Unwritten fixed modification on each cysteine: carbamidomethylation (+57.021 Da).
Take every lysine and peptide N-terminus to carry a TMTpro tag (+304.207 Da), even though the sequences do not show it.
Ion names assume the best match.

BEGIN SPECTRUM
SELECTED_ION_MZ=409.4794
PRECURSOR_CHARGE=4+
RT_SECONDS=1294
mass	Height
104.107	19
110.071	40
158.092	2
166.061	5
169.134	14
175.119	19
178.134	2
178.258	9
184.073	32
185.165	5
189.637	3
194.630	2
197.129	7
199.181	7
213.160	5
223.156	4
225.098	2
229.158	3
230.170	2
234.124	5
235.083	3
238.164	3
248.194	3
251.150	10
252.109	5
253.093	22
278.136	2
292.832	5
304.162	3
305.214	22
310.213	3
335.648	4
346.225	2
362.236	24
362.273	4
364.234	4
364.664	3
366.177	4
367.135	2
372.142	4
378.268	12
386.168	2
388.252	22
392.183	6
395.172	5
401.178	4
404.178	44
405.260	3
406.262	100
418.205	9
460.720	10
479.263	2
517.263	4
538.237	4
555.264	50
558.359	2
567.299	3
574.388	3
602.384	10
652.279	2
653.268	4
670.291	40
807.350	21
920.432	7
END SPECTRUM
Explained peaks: y1 at 175.119, y2 at 304.162, y3 at 418.205, y4 at 555.264, y4^2 at 278.136, y5 at 670.291, y5^2 at 335.648, y6 at 807.350, y6^2 at 404.178, y7 at 920.432, y7^2 at 460.720, y8^2 at 517.263, b1 at 406.262, b3 at 602.384, y1-NH3 at 158.092, y3-NH3 at 401.178, y4-NH3 at 538.237, y5-H2O at 652.279, y5-NH3 at 653.268, y6-H2O^2 at 395.172, a1 at 378.268, a3 at 574.388, int(PV-CO) at 169.134, int(VL-CO) at 185.165, int(PV) at 197.129, int(VL) at 213.160, int(LH-CO) at 223.156, int(HD-CO) at 225.098, int(LH) at 251.150, int(HN) at 252.109, int(HD) at 253.093, int(PVL) at 310.213, int(LLH) at 364.234, int(LHD) at 366.177, int(DHN) at 367.135, int(LLHD) at 479.263, Imm-H at 110.071, whole tag at 305.214
Peptide call: TPVLLHDHNER - near certain, 99%
Molecular formula: C65[13C]7H116N20[15N]2O21
Monoisotopic mass: 1633.8861 Da
Mass error: +1.5 ppm
Bond coverage: 9 of 10
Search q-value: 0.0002
Protein: Aminoacylase-1 (Acy1, Q99JW2)
Taxon: Mus musculus
Precursor neutral mass: 1633.888 Da

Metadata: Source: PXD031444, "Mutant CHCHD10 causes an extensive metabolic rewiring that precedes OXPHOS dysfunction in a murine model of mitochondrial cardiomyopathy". Species: Mus musculus. Conditions of this sample: material: heart. The proteins were cleaved with trypsin. For these measurements the instrument was Orbitrap Fusion Lumos and fragmentation was done by HCD.